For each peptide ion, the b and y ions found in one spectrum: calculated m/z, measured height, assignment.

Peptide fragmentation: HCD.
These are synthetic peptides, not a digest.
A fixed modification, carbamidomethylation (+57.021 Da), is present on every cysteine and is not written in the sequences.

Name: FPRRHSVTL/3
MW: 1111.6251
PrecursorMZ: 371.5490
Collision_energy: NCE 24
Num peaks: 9
132.102 23 y1+
233.150 14 y2+
279.169 1 b4++
347.698 2 b5++
391.214 13 b6++
440.749 50 b7++
483.286 9 y8++
491.272 100 b8++
557.331 1 b4+

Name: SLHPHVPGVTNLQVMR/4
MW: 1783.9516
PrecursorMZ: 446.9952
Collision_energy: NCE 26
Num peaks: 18
175.119 28 y1+
201.123 94 b2+
267.147 100 y4++
306.159 36 y2+
336.185 5 b6++
338.182 22 b3+
405.228 83 y3+
413.222 21 b8++
431.234 52 y7++
462.756 30 b9++
513.280 24 b10++
533.286 60 y4+
557.805 68 y10++
570.301 52 b11++
572.294 17 b5+
626.844 14 b12++
671.362 31 b6+
924.505 5 b9+

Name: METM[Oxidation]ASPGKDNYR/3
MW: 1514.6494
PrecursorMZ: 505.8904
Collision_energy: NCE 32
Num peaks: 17
175.119 40 y1+
261.090 40 b2+
362.138 7 b3+
376.688 8 y6++
425.214 70 y7++
452.225 28 y3+
468.730 41 y8++
504.249 21 y9++
567.252 30 y4+
577.767 19 y10++
628.290 61 y11++
692.812 31 y12++
695.347 12 y5+
752.369 23 y6+
849.421 100 y7+
936.453 21 y8+
1007.490 32 y9+

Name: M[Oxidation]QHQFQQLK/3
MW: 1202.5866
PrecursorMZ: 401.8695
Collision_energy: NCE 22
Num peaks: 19
147.113 71 y1+
258.661 9 y4++
260.197 46 y2+
271.113 24 b4++
332.195 28 y5++
344.647 16 b5++
388.255 83 y3+
408.677 30 b6++
413.160 57 b3+
464.754 82 y7++
472.706 34 b7++
516.314 100 y4+
528.783 30 y8++
541.219 26 b4+
663.382 87 y5+
688.287 19 b5+
791.441 9 y6+
816.346 8 b6+
944.404 7 b7+